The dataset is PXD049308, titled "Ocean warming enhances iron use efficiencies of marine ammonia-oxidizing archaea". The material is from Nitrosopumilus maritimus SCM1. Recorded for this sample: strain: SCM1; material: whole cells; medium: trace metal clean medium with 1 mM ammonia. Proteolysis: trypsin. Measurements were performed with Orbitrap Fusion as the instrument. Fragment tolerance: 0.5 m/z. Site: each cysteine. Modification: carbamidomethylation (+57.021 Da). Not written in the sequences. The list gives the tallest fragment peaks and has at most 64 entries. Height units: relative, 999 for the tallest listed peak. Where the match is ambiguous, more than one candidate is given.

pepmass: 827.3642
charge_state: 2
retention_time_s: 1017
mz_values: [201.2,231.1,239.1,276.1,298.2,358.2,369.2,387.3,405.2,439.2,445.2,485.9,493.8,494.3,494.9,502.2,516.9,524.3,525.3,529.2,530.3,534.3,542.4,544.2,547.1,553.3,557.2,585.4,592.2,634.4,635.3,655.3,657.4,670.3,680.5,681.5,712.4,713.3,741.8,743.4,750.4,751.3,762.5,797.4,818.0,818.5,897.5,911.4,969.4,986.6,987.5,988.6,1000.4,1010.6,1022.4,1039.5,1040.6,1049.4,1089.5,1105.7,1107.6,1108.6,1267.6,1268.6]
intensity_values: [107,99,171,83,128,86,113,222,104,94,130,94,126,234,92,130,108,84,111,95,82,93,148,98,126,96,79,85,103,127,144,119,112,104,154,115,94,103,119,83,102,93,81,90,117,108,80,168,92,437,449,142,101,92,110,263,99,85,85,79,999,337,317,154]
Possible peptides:
1. NGNTCPFLDTESGNK (confidence 0.99)
Monoisotopic mass: 1652.7100 Da
Error: +2.3 ppm
Explained intensity: 33%
Cleavages seen: 7 of 14
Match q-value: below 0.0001
Precursor neutral mass: 1652.714 Da
Peaks accounted for: 369.2 = b4-18; 387.3 = b4 or y4-18; 405.2 = y4; 529.2 = b5-18; 534.3 = y5; 634.4 = y11(2+); 635.3 = y6; 750.4 = y7; 818.5 = p-18(2+); 1010.6 = y9; 1089.5 = y10-18; 1107.6 = y10; 1108.6 = y10+i; 1267.6 = y11; 1268.6 = y11+i